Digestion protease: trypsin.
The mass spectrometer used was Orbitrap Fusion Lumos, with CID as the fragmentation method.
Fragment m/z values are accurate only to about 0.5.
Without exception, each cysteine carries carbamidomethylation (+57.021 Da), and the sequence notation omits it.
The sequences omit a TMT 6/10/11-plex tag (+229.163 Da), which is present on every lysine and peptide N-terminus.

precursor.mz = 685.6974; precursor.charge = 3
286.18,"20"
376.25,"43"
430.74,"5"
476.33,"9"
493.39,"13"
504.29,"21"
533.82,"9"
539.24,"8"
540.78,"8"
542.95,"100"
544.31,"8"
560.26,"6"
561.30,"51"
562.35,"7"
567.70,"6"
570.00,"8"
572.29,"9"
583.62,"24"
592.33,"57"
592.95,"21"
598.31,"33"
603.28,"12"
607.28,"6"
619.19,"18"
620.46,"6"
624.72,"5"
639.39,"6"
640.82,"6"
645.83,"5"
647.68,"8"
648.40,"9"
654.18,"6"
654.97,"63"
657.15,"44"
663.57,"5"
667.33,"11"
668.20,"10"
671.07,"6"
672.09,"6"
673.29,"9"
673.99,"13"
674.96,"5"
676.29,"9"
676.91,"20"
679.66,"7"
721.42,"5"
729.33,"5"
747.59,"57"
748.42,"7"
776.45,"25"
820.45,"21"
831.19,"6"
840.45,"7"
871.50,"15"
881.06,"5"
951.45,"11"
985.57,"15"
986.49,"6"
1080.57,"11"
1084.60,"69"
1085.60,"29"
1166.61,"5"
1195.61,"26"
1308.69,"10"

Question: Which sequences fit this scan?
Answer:
1) YTLNVMEDLGEGQK - confident, 99%

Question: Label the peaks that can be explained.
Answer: 654.97 is b9++; 747.59 is y5 or b11++; 561.30 is y3; 376.25 is y1; 598.31 is b8++; 1195.61 is b8; 776.45 is b12++; 820.45 is b5; 504.29 is y2; 951.45 is b6; 1080.57 is b7; 1308.69 is b9; 476.33 is b2-H2O or b6++; 673.29 is y4-NH3; 540.78 is b7++; 840.45 is b13++; 679.66 is prec-H2O+++; 562.35 is y3 isotope; 607.28 is b3; 645.83 is b9-H2O++; 721.42 is b4; 430.74 is y6++; 729.33 is y5-H2O

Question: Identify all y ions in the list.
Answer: y1, y2, y3 and y6.

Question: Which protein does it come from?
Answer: Plastin-3 (Pls3, Q63598), residues 505 to 518.

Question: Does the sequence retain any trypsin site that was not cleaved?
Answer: No missed sites.

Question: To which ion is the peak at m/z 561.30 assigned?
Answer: Ion y3 is the peak at m/z 561.30: the last 3 residues (GQK), charge 1+.